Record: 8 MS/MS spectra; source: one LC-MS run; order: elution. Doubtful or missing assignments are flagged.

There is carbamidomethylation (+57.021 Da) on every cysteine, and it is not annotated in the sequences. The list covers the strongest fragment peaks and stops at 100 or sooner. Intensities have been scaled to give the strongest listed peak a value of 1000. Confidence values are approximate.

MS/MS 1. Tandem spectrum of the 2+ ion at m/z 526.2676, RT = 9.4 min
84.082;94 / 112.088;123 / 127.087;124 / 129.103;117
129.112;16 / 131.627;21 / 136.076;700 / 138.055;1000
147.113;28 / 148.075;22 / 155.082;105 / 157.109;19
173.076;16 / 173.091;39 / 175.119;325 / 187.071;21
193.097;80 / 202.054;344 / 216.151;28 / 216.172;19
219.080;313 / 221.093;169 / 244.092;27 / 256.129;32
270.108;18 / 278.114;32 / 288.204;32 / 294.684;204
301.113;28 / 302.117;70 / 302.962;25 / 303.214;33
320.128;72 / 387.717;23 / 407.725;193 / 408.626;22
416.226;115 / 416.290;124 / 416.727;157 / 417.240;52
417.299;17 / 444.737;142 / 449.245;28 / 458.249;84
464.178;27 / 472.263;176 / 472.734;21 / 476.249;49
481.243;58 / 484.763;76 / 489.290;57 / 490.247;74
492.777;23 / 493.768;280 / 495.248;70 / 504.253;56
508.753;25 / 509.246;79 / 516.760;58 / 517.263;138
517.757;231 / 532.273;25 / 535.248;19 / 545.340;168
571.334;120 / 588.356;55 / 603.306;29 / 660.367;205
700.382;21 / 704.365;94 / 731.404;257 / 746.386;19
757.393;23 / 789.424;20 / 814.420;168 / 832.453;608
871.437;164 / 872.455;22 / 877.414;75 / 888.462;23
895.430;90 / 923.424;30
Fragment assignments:
  136.076 Y immonium
  175.119 y1
  517.757 precursor-17^2
  294.684 y5^2
  472.263 y4-17
  221.093 b2
  814.420 y8-17
  871.437 y9-17
  444.737 y9^2
  517.263 precursor-18^2
  112.088 R-17 immonium
  571.334 y5-17
  416.226 y8^2
  193.097 a2
  877.414 b9
  489.290 y4
  588.356 y5
  278.114 b3
  301.113 internal GGGE
  244.092 internal GGE
  464.178 b5
  888.462 y9
  387.717 y7^2
  757.393 y7-17
  700.382 y6-17
  157.109 y1-18
  129.112 R immonium
Candidate: YGGGEVGTRR
Reliability: very high, 99%
Calculated monoisotopic mass: 1050.5207 Da
Precursor mass error: -0.0 ppm
Matched intensity: 37%
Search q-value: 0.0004
Taxon: Frankia alni

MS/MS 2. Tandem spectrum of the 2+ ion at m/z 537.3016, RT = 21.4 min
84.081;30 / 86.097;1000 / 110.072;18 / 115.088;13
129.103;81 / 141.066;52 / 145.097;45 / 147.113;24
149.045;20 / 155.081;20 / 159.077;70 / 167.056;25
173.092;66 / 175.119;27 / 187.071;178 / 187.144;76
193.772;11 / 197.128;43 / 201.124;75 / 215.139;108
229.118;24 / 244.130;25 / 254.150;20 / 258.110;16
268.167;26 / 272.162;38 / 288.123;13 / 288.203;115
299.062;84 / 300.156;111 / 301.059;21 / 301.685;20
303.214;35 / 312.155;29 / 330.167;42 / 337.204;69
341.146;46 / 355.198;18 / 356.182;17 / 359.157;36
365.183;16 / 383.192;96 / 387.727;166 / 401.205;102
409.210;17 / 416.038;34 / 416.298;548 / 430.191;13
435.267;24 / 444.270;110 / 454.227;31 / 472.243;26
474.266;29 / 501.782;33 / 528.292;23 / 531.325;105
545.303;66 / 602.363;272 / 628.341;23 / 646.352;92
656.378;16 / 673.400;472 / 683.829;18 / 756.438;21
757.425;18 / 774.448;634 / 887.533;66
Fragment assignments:
  86.097 L/I immonium
  774.448 y7
  416.298 y3
  673.400 y6
  602.363 y5
  187.071 b2
  387.727 y7^2
  300.156 b3
  444.270 y8^2
  215.139 internal IT
  531.325 y4
  401.205 b4
  383.192 b4-18
  129.103 y1-18
  187.144 internal IT-28
  201.124 internal DI-28
  159.077 a2
  337.204 y6^2
  173.092 internal TA
  887.533 y8
  145.097 internal TA-28
  197.128 internal IT-18
  330.167 internal DIT
  272.162 a3
  359.157 internal TAAD
  303.214 y2
  501.782 y9^2
  454.227 b5-18
  84.081 K-17 immonium
  312.155 internal DIT-18
  472.243 b5
  244.130 internal TAA
  229.118 internal DI
  435.267 y8-18^2
  147.113 y1
  528.292 precursor-18^2
  756.438 y7-18
  155.081 internal TA-18
  301.685 y5^2
  757.425 y7-17
  258.110 internal AAD
  656.378 y6-17
Candidate: ADITAADIRK
Reliability: very high, 99%
Calculated monoisotopic mass: 1072.5877 Da
Precursor mass error: +0.9 ppm
Matched intensity: 86%
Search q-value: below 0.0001
Taxon: Frankia alni

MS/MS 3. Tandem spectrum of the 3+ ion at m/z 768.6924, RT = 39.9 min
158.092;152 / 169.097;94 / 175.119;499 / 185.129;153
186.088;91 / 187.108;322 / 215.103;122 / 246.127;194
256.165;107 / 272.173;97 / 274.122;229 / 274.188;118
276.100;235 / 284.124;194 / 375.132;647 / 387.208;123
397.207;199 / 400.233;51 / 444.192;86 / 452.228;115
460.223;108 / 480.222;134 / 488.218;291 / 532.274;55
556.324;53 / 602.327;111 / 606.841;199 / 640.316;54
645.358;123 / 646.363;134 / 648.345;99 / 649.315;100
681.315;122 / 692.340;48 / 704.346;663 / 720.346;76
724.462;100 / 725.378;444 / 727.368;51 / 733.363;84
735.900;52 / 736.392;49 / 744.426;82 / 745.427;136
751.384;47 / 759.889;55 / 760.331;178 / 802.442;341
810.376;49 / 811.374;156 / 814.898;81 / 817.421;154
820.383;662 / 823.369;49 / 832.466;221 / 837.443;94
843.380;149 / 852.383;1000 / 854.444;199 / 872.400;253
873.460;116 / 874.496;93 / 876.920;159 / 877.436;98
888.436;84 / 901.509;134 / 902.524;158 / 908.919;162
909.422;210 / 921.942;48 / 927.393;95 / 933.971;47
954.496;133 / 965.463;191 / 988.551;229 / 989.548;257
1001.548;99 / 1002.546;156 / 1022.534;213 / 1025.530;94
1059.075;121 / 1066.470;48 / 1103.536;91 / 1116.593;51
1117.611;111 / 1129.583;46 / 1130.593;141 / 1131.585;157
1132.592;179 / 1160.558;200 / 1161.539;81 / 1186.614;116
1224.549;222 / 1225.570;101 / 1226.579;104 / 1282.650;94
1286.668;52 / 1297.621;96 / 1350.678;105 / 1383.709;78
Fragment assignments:
  852.383 y18^2
  820.383 y18-64^2
  375.132 b3
  175.119 y1
  187.108 a2
  488.218 b4
  276.100 internal M[Oxidation]AG
  1224.549 y13
  909.422 y19^2 isotope
  965.463 y20^2
  760.331 y16^2
  908.919 y19^2
  876.920 y19-64^2
  158.092 y1-17
  843.380 y18-18^2
  480.222 internal PSSAH
  387.208 internal CLI
  681.315 y14^2
  215.103 b2
  460.223 a4
  927.393 b19-17^2
  888.436 y10-64
  810.376 y8
  1066.470 y11
Candidate: DVCLIPSSAHGTNAASAAM[Oxidation]AGMR
Reliability: moderate, 75%
Competing matches: DVCLIPSSAHGTNAASAAMAGM[Oxidation]R, very low, 15%
Taxon: Frankia alni
Looks chimeric with: NASVRPQTPAYQSVSLQIADR/3 at m/z 767.74, with b2 186.088, y5 602.327, y7 802.442, b8 854.444, y8 901.509, b10 1022.534

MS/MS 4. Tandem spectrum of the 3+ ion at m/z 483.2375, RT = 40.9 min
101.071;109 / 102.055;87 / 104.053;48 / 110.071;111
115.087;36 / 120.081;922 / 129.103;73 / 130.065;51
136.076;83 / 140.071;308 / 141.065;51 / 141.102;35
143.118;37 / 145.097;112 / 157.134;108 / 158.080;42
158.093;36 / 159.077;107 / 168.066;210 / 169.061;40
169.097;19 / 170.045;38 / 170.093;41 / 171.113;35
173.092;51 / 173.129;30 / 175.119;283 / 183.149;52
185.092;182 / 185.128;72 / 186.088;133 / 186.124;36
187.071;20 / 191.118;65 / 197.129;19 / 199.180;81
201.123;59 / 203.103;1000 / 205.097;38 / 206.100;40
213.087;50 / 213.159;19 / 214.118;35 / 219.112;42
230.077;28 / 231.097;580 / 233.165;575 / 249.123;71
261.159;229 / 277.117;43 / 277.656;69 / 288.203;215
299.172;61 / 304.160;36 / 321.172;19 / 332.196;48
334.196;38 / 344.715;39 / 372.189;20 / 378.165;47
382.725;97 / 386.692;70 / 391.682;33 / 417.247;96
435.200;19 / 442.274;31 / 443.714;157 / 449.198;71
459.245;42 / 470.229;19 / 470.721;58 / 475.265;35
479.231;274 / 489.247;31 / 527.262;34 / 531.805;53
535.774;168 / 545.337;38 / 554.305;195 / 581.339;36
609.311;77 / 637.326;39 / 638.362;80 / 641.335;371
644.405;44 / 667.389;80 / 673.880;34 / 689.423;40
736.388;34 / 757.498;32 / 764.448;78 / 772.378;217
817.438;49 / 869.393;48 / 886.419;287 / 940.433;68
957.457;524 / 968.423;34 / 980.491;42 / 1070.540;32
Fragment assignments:
  203.103 a2
  120.081 F immonium
  231.097 b2
  233.165 internal FL-28
  957.457 y8
  641.335 y5
  886.419 y7
  175.119 y1
  479.231 y8^2
  261.159 internal FL
  772.378 y6
  288.203 y2
  554.305 y4
  535.774 y9^2
  443.714 y7^2
  186.088 internal AN
  110.071 H immonium
  157.134 internal LA-28
  417.247 y3
  102.055 E immonium
  609.311 y10^2
  185.128 internal LA
  249.123 internal EF-28
  386.692 y6^2
  277.656 y4^2
  940.433 y8-17
  299.172 internal LAN
  470.721 y8-17^2
  213.087 b2-18
  869.393 y7-17
  332.196 internal FLA
  104.053 M immonium
  378.165 b3
  277.117 internal EF
  158.093 y1-17
  527.262 y9-17^2
  1070.540 y9
  470.229 y8-18^2
  435.200 y7-17^2
  321.172 y5^2
Candidate: TEFLANMSHELR
Reliability: very high, 99%
Calculated monoisotopic mass: 1446.6925 Da
Precursor mass error: -1.3 ppm
Matched intensity: 69%
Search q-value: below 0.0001
Taxon: Frankia alni

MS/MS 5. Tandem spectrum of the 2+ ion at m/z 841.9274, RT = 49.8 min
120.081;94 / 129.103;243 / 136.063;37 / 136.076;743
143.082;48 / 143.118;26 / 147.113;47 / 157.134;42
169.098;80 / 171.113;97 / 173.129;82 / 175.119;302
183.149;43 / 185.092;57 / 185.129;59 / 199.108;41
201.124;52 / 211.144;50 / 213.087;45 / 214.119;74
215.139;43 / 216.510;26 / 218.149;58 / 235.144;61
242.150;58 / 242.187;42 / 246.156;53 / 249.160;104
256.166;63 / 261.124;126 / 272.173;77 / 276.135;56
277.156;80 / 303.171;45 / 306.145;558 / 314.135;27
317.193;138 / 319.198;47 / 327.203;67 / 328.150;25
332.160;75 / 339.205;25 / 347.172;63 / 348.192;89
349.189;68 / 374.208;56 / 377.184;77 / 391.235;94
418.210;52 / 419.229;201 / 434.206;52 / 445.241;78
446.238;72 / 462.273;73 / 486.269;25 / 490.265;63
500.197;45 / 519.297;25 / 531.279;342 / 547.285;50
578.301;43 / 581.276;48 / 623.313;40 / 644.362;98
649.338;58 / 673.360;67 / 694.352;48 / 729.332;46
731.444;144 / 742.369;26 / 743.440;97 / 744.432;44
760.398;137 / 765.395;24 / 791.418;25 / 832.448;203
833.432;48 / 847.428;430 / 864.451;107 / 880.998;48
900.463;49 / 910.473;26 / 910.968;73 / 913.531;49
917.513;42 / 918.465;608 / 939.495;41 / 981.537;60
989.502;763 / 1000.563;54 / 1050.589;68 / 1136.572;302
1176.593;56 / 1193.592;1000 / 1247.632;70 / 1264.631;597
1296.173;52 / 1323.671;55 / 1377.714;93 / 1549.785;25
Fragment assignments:
  1193.592 y12
  989.502 y10
  136.076 Y immonium
  918.465 y9
  1264.631 y13
  306.145 b3
  847.428 y8
  175.119 y1
  1136.572 y11
  419.229 b4
  317.193 y3
  760.398 y7
  249.160 internal YL-28
  391.235 a4
  120.081 F immonium
  1377.714 y14
  348.192 internal AYL
  277.156 internal YL
  377.184 internal FAAS
  462.273 a5
  446.238 y4
  673.360 y6
  347.172 internal AGFA
  490.265 b5
  185.129 internal LA
  242.150 internal LAG
  276.135 internal AGF
  246.156 y2
  547.285 b6
  694.352 b7
  143.082 b2
  157.134 internal LA-28
  519.297 a6
  765.395 b8
Candidate: AAYLAGFAASSNLEAAR
Reliability: very high, 99%
Calculated monoisotopic mass: 1681.8424 Da
Precursor mass error: -1.3 ppm
Matched intensity: 63%
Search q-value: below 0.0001
Taxon: Frankia alni

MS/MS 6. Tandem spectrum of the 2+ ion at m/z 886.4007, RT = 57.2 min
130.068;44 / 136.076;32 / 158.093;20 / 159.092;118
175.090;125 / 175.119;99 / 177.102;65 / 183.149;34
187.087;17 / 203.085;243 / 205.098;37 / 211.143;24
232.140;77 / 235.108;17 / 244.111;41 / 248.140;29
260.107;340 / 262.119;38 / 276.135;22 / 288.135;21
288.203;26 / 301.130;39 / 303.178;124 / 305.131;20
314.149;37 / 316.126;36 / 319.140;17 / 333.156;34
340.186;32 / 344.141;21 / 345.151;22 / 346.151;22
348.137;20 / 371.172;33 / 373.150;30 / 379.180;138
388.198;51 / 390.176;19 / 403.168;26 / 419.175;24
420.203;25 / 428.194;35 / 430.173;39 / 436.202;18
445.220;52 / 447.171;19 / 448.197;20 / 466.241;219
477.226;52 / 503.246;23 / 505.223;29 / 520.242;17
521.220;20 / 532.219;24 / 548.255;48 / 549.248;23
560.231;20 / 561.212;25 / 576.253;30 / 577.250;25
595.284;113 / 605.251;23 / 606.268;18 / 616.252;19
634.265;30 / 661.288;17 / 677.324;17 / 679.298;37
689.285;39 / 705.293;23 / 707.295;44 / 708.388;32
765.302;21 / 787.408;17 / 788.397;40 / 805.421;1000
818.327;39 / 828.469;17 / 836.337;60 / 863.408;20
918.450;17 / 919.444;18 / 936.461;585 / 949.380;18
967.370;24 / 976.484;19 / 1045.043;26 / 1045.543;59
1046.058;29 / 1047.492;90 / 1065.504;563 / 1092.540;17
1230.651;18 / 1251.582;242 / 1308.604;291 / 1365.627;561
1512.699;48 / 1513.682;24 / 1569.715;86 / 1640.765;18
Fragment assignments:
  805.421 y7
  936.461 y8
  1065.504 y9
  1365.627 y12
  260.107 b3
  1308.604 y11
  203.085 b2
  1251.582 y10
  466.241 y4
  175.090 a2
  303.178 y3
  159.092 W immonium
  595.284 y5
  175.119 y1
  1047.492 y9-18
  1569.715 y14
  232.140 y2
  177.102 internal GF-28
  836.337 b8
  1512.699 y13
  707.295 b7
  788.397 y7-17
  301.130 internal GGW
  818.327 b8-18
  430.173 internal GGWE
  689.285 b7-18
  262.119 internal GFG
  679.298 a7
  205.098 internal GF
  333.156 internal AGFG
  183.149 internal PI-28
  136.076 Y immonium
  340.186 internal PIE
  373.150 internal GWE
  211.143 internal PI
  503.246 internal PIEY
  276.135 internal AGF
  158.093 y1-17
  521.220 b6
  448.197 internal FGGW
  447.171 internal WEM
  1640.765 y15
  235.108 internal YA
  918.450 y8-18
  787.408 y7-18
  319.140 internal GFGG
Candidate: MAGFGGWEMPIEYAGR
Reliability: very high, 99%
Calculated monoisotopic mass: 1770.7858 Da
Precursor mass error: +0.6 ppm
Matched intensity: 79%
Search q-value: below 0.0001
Taxon: Frankia alni

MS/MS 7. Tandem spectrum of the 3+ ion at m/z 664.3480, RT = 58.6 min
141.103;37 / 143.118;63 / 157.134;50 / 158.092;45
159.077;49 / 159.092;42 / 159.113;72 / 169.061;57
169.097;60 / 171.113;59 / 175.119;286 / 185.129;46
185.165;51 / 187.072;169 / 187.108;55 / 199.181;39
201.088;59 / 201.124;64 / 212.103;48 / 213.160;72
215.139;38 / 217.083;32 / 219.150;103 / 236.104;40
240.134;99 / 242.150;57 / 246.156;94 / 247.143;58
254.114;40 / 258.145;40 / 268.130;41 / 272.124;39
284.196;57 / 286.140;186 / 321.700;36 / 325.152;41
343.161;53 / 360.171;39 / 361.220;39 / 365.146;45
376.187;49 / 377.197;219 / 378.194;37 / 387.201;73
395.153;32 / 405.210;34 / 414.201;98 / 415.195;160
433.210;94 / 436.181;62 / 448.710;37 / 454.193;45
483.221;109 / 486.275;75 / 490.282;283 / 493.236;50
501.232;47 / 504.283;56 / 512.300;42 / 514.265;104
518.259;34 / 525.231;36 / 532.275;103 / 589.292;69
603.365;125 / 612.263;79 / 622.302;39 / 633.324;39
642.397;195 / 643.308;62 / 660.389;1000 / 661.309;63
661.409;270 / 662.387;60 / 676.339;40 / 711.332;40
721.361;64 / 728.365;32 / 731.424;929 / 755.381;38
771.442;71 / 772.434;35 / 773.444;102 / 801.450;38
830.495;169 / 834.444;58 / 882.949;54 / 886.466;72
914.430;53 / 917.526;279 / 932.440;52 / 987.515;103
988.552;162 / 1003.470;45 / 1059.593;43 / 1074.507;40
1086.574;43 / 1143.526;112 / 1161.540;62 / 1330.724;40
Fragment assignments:
  660.389 y6
  731.424 y7
  175.119 y1
  490.282 y4
  917.526 y9
  377.197 y3
  286.140 b3
  187.072 b2
  830.495 y8
  988.552 y10
  415.195 b4-18
  603.365 y5
  1143.526 b12-18
  514.265 b5-18
  532.275 b5
  219.150 internal VF-28
  414.201 internal PSSAA
  246.156 y2
  433.210 b4
  486.275 y10-17^2
  159.113 internal SV-28
  661.309 b6
  143.118 internal VA-28
  643.308 b6-18
  1161.540 b12
  169.097 internal SV-18
  171.113 internal VA
  247.143 internal VF
  242.150 internal AGL
  169.061 b2-18
  284.196 internal GLL
  504.283 a5
  187.108 internal SV
  914.430 b9-18
  343.161 internal PSSA
  932.440 b9
  376.187 internal FVE
  159.077 a2
  501.232 internal PSSAAS
  1003.470 b10
  158.092 y1-17
  1059.593 y11
  268.130 b3-18
  1074.507 b11
  258.145 a3
  1330.724 y14
  254.114 internal PSS-18
  633.324 a6
  360.171 y3-17
  272.124 internal PSS
Candidate: EGVFVEPSSAASVAGLLMAR
Reliability: very high, 99%
Calculated monoisotopic mass: 1990.0194 Da
Precursor mass error: +1.4 ppm
Matched intensity: 68%
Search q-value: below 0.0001
Taxon: Frankia alni

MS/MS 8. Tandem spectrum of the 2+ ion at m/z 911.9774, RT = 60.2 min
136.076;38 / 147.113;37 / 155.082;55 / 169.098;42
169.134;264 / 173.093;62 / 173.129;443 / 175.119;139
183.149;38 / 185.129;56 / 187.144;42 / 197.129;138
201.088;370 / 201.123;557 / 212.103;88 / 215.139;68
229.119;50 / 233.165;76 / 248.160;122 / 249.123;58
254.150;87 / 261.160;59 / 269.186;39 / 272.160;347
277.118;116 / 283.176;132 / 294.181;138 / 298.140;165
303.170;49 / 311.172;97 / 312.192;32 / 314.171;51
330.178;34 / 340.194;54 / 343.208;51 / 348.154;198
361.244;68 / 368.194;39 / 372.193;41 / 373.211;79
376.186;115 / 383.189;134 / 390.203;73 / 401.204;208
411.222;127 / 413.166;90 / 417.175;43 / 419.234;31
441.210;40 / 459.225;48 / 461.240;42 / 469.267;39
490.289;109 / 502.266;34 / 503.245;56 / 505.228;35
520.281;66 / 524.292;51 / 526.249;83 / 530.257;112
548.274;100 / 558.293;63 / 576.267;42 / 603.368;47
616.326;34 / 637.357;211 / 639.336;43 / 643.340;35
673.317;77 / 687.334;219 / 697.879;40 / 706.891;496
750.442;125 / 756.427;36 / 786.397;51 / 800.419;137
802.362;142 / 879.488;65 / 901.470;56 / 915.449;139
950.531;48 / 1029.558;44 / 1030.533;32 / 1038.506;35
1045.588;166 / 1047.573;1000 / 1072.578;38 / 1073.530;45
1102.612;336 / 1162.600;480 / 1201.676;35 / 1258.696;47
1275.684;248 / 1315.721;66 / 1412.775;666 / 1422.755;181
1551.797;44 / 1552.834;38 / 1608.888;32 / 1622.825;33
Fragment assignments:
  1047.573 y9
  201.123 b2
  1162.600 y10
  173.129 a2
  201.088 internal AE
  272.160 b3
  1275.684 y11
  687.334 internal PAEIFE
  637.357 y5
  401.204 b4
  348.154 internal AEF
  1422.755 y12
  298.140 internal PAE
  383.189 b4-18
  411.222 internal PAEI
  750.442 y6
  248.160 y2
  277.118 internal EF
  376.186 internal FLD
  530.257 b5-18
  490.289 y4
  548.274 b5
  413.166 internal DPAE
  254.150 b3-18
  373.211 a4
  233.165 internal FL-28
  390.203 internal EFL
  361.244 y3
  520.281 a5
  879.488 y7
  558.293 internal PAEIF
  173.093 internal AE-28
  261.160 internal FL
  249.123 internal EF-28
  185.129 internal LA
  524.292 y9^2
  314.171 internal LAE
  229.119 internal LD
  950.531 y8
  1073.530 b10
  1029.558 y9-18
  1551.797 y13
  461.240 internal LAEF
  169.098 internal PA
  372.193 internal EFL-18
  147.113 y1
  505.228 internal EFLD
  643.340 b6-18
  1622.825 y14
Candidate: SLAEFLDPAEIFEITK
Reliability: very high, 99%
Calculated monoisotopic mass: 1821.9400 Da
Precursor mass error: +0.1 ppm
Matched intensity: 60%
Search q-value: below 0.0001
Taxon: Frankia alni
Looks chimeric with: LTPVPGGVGPMTIAMLLR/2 at m/z 912.02, with y1 175.119, b2 215.139, b3 312.192, y5 603.368, y9 1045.588, y10 1102.612, y11 1201.676, y12 1258.696, y13 1315.721, y14 1412.775

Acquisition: Species sampled: Frankia alni ACN14a. Experimental condition: strain: ACN14a. Proteins were digested with trypsin. Spectra from Q Exactive.